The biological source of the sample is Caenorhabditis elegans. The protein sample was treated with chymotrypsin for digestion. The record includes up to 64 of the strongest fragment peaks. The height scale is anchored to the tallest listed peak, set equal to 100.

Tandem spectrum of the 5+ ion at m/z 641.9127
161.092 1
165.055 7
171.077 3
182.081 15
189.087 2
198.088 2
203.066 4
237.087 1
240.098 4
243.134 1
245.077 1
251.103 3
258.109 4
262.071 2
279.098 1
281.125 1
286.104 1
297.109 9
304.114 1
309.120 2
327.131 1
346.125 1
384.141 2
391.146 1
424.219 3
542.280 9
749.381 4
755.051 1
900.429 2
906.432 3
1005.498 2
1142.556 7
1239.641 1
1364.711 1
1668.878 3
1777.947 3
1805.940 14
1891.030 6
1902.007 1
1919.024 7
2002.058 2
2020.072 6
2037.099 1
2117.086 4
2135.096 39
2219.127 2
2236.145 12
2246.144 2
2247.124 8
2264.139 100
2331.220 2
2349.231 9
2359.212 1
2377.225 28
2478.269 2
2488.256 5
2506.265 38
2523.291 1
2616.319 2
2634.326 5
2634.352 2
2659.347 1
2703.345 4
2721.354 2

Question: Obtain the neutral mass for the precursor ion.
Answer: 3204.527 Da, which is the difference m/z − 1.00728 multiplied by 5.

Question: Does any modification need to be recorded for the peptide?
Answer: None.

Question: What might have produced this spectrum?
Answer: RGRGDQTEIEKRIEHITDEIEQSTSDY
How sure: firm, 99%

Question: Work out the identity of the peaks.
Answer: internal ST-CO (161.092) | internal ST-H2O (171.077) | y1 (182.081) | internal ST (189.087) | internal SD (203.066) | internal EQ-H2O (240.098) | internal EI (243.134) | internal DE (245.077) | internal EQ (258.109) | y2-H2O (279.098) | internal TSD-H2O (286.104) | y2 (297.109) | internal TSD (304.114) | internal TDE (346.125) | y3 (384.141) | internal STSD (391.146) | b11³⁺ (424.219) | b5 (542.280) | b8 (900.429) | b10 (1142.556) | b14 (1668.878) | a15 (1777.947) | b15 (1805.940) | a16 (1891.030) | b16-NH3 (1902.007) | b16 (1919.024) | b17-H2O (2002.058) | b17 (2020.072) | b18-H2O (2117.086) | b18 (2135.096) | a19 (2236.145) | b19-H2O (2246.144) | b19-NH3 (2247.124) | b19 (2264.139) | a20 (2349.231) | b20-H2O (2359.212) | b20 (2377.225) | a21 (2478.269) | b21-H2O (2488.256) | b21 (2506.265) | b22-H2O (2616.319) | b22 (2634.326) | b23-H2O (2703.345) | b23 (2721.354)

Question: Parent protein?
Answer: Chaperonin homolog Hsp-60, mitochondrial (hsp-60, P50140), residues 350 to 376; number of other genes with the same peptide: 1.

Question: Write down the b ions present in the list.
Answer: b5, b8, b10, b11, b14, b15, b16, b17, b18, b19, b20, b21, b22 and b23.

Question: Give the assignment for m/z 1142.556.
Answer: m/z 1142.556 corresponds to b10, i.e. the first 10 residues (RGRGDQTEIE), charge 1+.